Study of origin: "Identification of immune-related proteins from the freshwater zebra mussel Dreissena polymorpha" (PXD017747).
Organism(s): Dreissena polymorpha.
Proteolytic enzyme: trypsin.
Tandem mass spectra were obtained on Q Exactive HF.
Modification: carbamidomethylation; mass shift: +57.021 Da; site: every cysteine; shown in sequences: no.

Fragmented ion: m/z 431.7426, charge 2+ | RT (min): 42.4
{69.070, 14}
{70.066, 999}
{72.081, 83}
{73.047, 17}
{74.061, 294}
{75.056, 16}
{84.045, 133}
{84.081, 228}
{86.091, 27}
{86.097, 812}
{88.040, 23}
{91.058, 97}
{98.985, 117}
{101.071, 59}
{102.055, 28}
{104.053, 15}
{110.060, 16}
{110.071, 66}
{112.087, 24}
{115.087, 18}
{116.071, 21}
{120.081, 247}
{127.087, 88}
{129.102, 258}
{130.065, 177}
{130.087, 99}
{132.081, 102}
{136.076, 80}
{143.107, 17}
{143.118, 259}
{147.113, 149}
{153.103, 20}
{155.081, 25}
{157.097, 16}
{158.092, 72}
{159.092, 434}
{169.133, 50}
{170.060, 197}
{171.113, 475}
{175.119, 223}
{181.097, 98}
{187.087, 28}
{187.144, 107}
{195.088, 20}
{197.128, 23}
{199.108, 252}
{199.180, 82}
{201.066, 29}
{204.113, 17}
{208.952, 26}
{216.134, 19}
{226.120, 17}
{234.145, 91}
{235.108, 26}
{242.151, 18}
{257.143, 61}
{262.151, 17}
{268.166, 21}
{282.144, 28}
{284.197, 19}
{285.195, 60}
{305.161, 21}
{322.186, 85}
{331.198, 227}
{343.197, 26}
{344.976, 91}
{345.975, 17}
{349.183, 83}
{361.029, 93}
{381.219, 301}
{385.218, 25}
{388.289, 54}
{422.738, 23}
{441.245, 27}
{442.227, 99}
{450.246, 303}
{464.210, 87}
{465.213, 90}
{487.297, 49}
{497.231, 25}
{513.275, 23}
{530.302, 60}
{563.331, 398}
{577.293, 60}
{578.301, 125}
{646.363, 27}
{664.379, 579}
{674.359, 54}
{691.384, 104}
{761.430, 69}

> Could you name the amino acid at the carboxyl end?
Arginine (R).

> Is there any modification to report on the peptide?
No, none to report.

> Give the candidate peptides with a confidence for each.
- TPTIQFR (prob. 99%)

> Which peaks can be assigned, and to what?
- 70.07: imm(P)
- 74.06: a1
- 84.05: imm(Q-NH3)
- 86.10: imm(L/I)
- 101.07: imm(Q)
- 112.09: imm(R-NH3)
- 120.08: imm(F)
- 158.09: y1-NH3
- 171.11: a2
- 175.12: y1
- 181.10: b2-H2O
- 199.11: b2
- 242.15: int IQ
- 282.14: b3-H2O
- 305.16: y2-NH3
- 322.19: y2
- 343.20: int TIQ
- 381.22: y6²⁺
- 422.74: precursor-H2O²⁺
- 450.25: y3
- 563.33: y4
- 646.36: y5-H2O
- 664.38: y5
- 761.43: y6